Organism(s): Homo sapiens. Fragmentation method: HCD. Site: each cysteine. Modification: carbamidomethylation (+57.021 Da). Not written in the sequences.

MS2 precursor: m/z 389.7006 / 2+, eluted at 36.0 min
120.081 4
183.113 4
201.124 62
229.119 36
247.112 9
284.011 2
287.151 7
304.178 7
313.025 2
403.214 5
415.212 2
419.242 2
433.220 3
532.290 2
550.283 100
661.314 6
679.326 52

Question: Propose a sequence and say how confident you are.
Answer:
1. VEFRPM	highly likely

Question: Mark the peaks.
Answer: immonium F 120.081, a2 201.124, b2 229.119, y2 247.112, int(FR) 304.178, y3 403.214, int(EFR-H2O) 415.212, int(EFR) 433.220, b4 532.290, y4 550.283, y5-H2O 661.314, y5 679.326

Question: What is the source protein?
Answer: Glutamate--cysteine ligase catalytic subunit (GCLC, P48506), residues 424 to 429.